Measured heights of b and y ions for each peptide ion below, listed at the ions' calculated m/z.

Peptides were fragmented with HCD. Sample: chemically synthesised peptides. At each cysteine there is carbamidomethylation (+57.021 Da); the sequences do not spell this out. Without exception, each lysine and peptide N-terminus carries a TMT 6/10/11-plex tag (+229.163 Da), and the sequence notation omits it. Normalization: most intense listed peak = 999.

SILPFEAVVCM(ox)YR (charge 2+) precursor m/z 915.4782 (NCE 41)
317.202 999 "b1"
430.286 909 "b2"
543.370 729 "b3"
175.119 210 "y1"
987.571 190 "b7"
916.534 150 "b6"
338.182 120 "y2"
787.492 100 "b5"
1086.640 80 "b8"
1185.708 30 "b9"
640.423 20 "b4"
914.422 10 "y7"
1287.586 10 "y10"

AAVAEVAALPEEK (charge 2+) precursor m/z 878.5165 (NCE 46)
372.244 999 "b2"
301.207 759 "b1"
671.393 719 "b5"
471.313 639 "b3"
542.350 460 "b4"
731.414 340 "y4"
770.461 290 "b6"
376.276 230 "y1"
841.498 220 "b7"
505.318 150 "y2"
912.535 60 "b8"
844.498 40 "y5"
634.361 30 "y3"
915.535 20 "y6"

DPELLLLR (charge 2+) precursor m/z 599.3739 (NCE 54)
571.292 999 "b3"
345.197 969 "b1"
175.119 769 "y1"
684.377 270 "b4"
442.250 140 "b2"
853.551 110 "y7"
288.203 100 "y2"
627.455 80 "y5"
401.287 60 "y3"
514.371 30 "y4"
797.461 30 "b5"

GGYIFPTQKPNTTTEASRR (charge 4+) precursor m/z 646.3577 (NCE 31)
620.361 999 "b4"
809.447 859 "y12++"
908.497 819 "y14++"
767.429 589 "b5"
606.001 549 "y14+++"
507.276 370 "b3"
725.927 340 "b9++"
803.437 290 "b18+++"
175.119 250 "y1"
245.148 180 "y4++"
655.023 180 "y15+++"
566.789 170 "y10++"
859.971 160 "y13++"
745.418 110 "y11++"
982.032 90 "y15++"
1132.571 80 "y10"
618.332 70 "y5"
719.379 70 "y6"
983.046 70 "b14++"
1047.567 70 "b15++"
831.474 60 "b11++"
360.193 50 "y6++"
489.289 50 "y4"
820.427 50 "y7"
881.998 40 "b12++"
965.529 40 "b7"
539.967 30 "y12+++"
921.475 30 "y8"
410.717 20 "y7++"
418.252 20 "y3"
461.241 20 "y8++"

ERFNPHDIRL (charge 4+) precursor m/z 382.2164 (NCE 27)
388.716 999 "b4++"
437.243 808 "b5++"
516.314 763 "y4"
401.287 618 "y3"
375.859 281 "b7+++"
288.203 258 "y2"
337.517 191 "b6+++"
375.716 180 "y6++"
563.286 123 "b7++"
327.190 90 "y5++"
337.851 90 "y8+++"
505.772 90 "b6++"
653.373 79 "y5"
258.161 67 "b2++"
331.695 56 "b3++"
506.272 45 "y8++"
258.661 34 "y4++"
359.213 34 "b1"
776.425 22 "b4"
389.884 11 "y9+++"
432.738 11 "y7++"

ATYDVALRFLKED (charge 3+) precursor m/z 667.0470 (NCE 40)
680.345 999 "b4"
660.398 829 "y9++"
850.451 380 "b6"
301.207 240 "b1"
779.414 240 "b5"
880.498 220 "y5"
620.345 210 "y3"
733.429 170 "y4"
402.255 150 "b2"
560.322 120 "b8++"
565.318 100 "b3"
610.864 60 "y8++"
849.967 60 "y12++"
963.535 50 "b7"
518.803 40 "y6++"
799.443 40 "y11++"
575.345 30 "y7++"
717.911 30 "y10++"

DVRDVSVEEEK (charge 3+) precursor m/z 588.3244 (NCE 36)
709.888 999 "y10++"
358.200 529 "b4++"
376.276 519 "y1"
345.197 509 "b1"
634.361 390 "y3"
763.404 370 "y4"
505.318 350 "y2"
565.306 330 "b8++"
694.349 180 "b10++"
629.827 170 "b9++"
451.251 140 "b6++"
949.504 120 "y6"
500.785 100 "b7++"
862.472 80 "y5"
444.266 70 "b2"
715.394 70 "b4"
1048.572 60 "y7"
300.687 50 "b3++"
407.735 50 "b5++"
1163.599 30 "y8"